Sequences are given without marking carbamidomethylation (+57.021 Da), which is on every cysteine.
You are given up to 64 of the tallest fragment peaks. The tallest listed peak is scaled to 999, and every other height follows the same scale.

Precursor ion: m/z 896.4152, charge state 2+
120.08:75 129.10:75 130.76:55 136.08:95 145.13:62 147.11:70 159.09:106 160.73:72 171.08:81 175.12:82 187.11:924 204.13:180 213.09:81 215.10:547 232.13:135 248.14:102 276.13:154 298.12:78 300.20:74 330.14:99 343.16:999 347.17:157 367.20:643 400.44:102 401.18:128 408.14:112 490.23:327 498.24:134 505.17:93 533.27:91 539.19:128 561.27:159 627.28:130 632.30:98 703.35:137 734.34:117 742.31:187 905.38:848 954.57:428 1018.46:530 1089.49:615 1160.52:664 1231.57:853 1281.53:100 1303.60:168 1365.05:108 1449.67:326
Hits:
1) DVQFAAAAIYDEMYGK, confident
Formula: C81H118N18O26S
Theoretical neutral mass: 1790.8185 Da
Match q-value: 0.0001
Protein: Arginine-hydroxylase NDUFAF5, mitochondrial (LOC113498678, A0A7E5W249)
Protein positions: 284-299
Organism: Trichoplusia ni
Neutral mass: 1790.816 Da
Order not fixed by the main ion series: D1-V2
Peak assignments: {"120.08": "imm(F)", "129.10": "y1-H2O", "136.08": "imm(Y)", "147.11": "y1", "187.11": "a2", "204.13": "y2", "215.10": "b2", "248.14": "internal QF-CO", "276.13": "internal QF", "343.16": "b3", "347.17": "internal QFA", "367.20": "y3", "408.14": "internal YDE", "490.23": "b4", "498.24": "y4", "533.27": "a5", "561.27": "b5", "627.28": "y5", "632.30": "b6", "703.35": "b7", "742.31": "y6", "905.38": "y7", "1018.46": "y8", "1089.49": "y9", "1160.52": "y10", "1231.57": "y11", "1449.67": "y13"}

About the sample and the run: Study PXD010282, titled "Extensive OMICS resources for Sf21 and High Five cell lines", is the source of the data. Organisms in this study: Spodoptera frugiperda and Trichoplusia ni. Experimental condition: strain: High Five; material: cells; extract: tryptic peptides, high pH reversed-phase prefractionated; method: MaxQuant Andromeda peak list, HCD FTMS. Proteins were subjected to digestion with trypsin. The software merged each recognised isotope cluster into one peak at charge 1.